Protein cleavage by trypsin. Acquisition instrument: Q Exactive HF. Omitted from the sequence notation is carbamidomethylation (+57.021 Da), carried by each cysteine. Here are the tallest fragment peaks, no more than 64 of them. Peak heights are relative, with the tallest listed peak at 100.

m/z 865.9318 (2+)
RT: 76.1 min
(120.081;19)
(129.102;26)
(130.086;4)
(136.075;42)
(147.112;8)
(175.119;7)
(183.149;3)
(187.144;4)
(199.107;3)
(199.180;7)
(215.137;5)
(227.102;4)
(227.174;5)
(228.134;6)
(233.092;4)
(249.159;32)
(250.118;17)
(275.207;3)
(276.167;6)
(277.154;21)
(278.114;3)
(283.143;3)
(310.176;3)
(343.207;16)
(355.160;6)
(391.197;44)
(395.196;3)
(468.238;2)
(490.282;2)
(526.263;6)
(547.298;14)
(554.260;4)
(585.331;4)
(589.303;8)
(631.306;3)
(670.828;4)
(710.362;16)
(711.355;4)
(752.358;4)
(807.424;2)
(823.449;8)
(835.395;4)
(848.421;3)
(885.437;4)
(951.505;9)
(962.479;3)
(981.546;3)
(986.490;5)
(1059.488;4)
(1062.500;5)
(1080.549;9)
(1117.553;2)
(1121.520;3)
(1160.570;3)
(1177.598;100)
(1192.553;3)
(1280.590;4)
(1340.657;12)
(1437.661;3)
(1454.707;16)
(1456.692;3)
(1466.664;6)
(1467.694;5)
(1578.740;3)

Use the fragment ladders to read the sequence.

The neutral mass of the precursor (m/z 865.9318, 2+) is 1729.849 Da.

From the C-terminus, the y series, with water plus one proton (19.018) as its origin:
y1 175.119: +156.101 = R
y3 343.207: +168.088 = maybe A + P; order not shown
y4 490.282: +147.075 = F
y5 547.298: +57.016 = G
y6 710.362: +163.064 = Y
y7 823.449: +113.087 = L/I
y8 951.505: +128.056 = Q
y9 1080.549: +129.044 = E
y10 1177.598: +97.049 = P
y11 1340.657: +163.059 = Y
y12 1454.707: +114.050 = N
The last y ion falls 276.15 short of MH+, which corresponds to maybe L/I + Y; order not shown

b series | from N-terminus | start H+ (1.007):
b2 277.154: +276.147 = maybe L/I + Y; order not shown
b3 391.197: +114.043 = N
b4 554.260: +163.063 = Y

Combined: {276.147}NYPEQLYGF{168.088}R. These steps give only the mass of each gap. Leu and Ile weigh the same, so both are written L.

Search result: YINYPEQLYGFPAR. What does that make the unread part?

- YI: calculated 276.147, observed 276.147
- PA: calculated 168.090, observed 168.088
The whole peptide comes to 1729.846 Da, against 1729.849 measured.

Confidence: confident
Peak labels:
y10	1177.598
b3	391.197
imm(Y)	136.075
a2	249.159
b2	277.154
imm(F)	120.081
internal-NY-CO	250.118
y3	343.207
y6	710.362
y12	1454.707
y5	547.298
y11	1340.657
y8	951.505
y9	1080.549
y7	823.449
y10++	589.303
y1	175.119
a4	526.263
internal-PEQ	355.160
internal-IN	228.134
b12-H2O	1467.694
internal-PE	227.102
b4	554.260
y11++	670.828
internal-NY	278.114
internal-PEQLY	631.306
y10-NH3	1160.570
internal-PE-CO	199.107
y4	490.282